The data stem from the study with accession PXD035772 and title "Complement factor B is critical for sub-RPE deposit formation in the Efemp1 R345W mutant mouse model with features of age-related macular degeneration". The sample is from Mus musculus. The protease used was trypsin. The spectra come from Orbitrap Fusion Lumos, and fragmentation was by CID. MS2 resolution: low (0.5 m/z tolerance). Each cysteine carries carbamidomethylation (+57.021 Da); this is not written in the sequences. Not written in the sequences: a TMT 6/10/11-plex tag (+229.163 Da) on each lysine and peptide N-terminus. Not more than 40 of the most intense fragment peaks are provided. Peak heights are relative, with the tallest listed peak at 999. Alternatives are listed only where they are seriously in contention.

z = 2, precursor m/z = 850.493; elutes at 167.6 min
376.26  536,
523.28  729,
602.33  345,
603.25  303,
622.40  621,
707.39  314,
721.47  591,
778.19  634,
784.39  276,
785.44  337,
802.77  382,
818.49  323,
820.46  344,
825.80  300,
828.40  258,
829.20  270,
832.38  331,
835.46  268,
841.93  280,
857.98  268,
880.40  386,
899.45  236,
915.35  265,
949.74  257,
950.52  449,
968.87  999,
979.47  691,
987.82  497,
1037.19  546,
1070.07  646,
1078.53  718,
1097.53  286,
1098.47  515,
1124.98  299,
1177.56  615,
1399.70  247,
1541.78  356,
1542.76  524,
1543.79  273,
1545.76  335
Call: ATNSSW(+3.99)VVVFK, 0.90
PTMs: oxidation to kynurenine on W6
Calculated monoisotopic mass: 1698.9711 Da
Matched intensity: 34%
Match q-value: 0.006
Protein's organism: Mus musculus
Order not shown by the fragments: T2-S4, S5-W6
Ions assigned: 523.28 (y2+); 1078.53 (b8+); 979.47 (b7+); 622.40 (y3+); 1177.56 (b9+); 721.47 (y4+); 376.26 (y1+); 880.40 (b6+); 820.46 (y5+); 1097.53 (y7+); 1399.70 (y10+)